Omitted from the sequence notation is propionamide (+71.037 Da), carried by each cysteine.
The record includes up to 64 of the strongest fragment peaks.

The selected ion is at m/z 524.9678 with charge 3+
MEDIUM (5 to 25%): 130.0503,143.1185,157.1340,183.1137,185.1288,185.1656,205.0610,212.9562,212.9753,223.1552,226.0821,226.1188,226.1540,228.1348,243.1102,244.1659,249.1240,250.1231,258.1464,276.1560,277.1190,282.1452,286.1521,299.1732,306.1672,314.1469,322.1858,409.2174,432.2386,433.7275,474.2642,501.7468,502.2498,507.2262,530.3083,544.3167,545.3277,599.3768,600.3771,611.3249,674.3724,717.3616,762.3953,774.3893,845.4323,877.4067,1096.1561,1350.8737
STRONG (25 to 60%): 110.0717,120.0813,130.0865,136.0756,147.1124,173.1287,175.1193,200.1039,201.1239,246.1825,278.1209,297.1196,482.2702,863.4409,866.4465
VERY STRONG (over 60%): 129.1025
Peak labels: 110.0717 is imm. H; 866.4465 is y8; 482.2702 is y14³⁺; 175.1193 is y1; 433.7275 is y8²⁺; 306.1672 is y5²⁺; 474.2642 is y4; 611.3249 is y5; 674.3724 is y13²⁺; 226.1540 is b2; 286.1521 is y2-H2O
Candidate: KPPGTLLPSAHAVER (strong)
Mods: none | Calculated mass: 1571.8784 Da | Mass error: +2.0 ppm | Matched intensity: 21% | Neutral mass: 1571.882 Da | Residues whose order the peaks leave open: P3-L7, P8-A10, A12-E14

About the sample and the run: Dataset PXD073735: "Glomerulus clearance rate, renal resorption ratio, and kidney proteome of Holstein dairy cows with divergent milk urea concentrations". Taxonomy: Bos taurus. Experimental condition: strain: German Holstein; material: kidney cortex and medulla; medium: total mixed ration, 15% crude protein. Proteolysis: trypsin. MS instrument: Q Exactive HF.